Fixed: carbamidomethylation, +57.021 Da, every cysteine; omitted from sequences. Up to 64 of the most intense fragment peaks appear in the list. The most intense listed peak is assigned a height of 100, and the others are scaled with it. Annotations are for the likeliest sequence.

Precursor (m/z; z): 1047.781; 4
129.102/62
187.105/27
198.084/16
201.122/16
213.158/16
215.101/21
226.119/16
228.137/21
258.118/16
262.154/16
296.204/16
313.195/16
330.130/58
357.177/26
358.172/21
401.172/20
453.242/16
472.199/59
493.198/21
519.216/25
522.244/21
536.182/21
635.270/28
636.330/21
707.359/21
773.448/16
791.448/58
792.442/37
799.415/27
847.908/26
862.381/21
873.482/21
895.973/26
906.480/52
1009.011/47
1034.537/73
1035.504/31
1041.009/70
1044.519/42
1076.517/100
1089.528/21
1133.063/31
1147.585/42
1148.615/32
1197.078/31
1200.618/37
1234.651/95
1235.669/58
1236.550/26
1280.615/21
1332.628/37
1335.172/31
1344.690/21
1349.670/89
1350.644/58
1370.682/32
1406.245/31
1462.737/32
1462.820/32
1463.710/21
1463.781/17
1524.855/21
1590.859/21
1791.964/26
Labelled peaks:
  262.154 y2
  847.908 y15++
  1041.009 y19++
  1076.517 y20++
  1133.063 y21++
  1197.078 y22++
  213.158 b2
  873.482 b8
  1044.519 y9-CH4SO
  1280.615 y24-NH3++
Possible sequences:
1. LVAVQAQYQTQFFSLAQLAGSLEGELTSVRESAM[+15.9949]QQSR | tentative, 60%
Neutral mass: 4187.095 Da

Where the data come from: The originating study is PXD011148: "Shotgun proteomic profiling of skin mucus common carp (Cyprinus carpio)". Sample species: Cyprinus carpio. Experimental condition: material: skin mucus; treatment: Ichthyophthirius multifiliis exposure by cohabitation; time: 1 day post-exposure; group: exposed 1 day. The protein sample was treated with trypsin for digestion. Tandem mass spectra were obtained on TripleTOF 5600.